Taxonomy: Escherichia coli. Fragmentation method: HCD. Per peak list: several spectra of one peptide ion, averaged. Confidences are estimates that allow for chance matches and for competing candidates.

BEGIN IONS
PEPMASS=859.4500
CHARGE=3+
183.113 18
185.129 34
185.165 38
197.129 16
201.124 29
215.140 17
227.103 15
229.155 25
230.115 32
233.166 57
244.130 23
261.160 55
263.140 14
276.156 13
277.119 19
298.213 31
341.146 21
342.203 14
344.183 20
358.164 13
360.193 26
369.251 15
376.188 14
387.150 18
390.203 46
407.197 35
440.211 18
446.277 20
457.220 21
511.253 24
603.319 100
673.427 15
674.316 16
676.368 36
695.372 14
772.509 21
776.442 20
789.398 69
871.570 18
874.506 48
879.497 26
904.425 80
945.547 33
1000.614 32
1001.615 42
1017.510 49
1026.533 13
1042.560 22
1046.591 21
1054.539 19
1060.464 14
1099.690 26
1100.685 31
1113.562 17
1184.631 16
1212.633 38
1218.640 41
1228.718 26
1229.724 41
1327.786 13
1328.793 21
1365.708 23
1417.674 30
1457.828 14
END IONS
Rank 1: LDLQNGRIDSVFGDTAVVTEWLK [good]
Modified residues: none
Explained peaks: 201.124 = a2, 342.203 = b3, 446.277 = y3, 676.368 = y5, 874.506 = y7, 945.547 = y8, 1046.591 = y9, 1218.640 = y11, 1365.708 = y12